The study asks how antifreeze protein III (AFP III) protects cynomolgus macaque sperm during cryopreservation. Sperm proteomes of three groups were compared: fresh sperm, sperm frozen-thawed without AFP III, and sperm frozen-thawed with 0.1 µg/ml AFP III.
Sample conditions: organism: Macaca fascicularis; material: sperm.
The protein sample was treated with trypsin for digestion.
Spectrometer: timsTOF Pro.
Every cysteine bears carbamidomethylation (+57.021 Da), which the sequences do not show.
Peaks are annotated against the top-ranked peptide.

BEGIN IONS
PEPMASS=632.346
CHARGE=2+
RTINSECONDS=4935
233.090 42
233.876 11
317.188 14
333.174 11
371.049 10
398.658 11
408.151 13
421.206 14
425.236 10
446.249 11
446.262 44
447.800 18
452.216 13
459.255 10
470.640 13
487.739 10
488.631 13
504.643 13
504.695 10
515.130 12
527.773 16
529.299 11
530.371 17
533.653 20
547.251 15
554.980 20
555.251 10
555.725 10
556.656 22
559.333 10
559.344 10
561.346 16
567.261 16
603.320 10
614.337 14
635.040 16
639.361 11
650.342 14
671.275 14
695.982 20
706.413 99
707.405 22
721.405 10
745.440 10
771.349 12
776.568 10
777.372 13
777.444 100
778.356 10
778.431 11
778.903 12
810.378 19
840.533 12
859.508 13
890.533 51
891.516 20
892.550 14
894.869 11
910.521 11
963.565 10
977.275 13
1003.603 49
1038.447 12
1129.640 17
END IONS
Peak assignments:
333.174	y3
446.262	y4
559.344	y5
706.413	y6
777.444	y7
890.533	y8
1003.603	y9
Candidate: MELLAFLLGEK - high
Mods: none
Cleavages seen: 7 of 10
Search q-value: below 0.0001
Precursor neutral mass: 1262.677 Da
Residues whose order the peaks leave open: M1-E2, G9-K11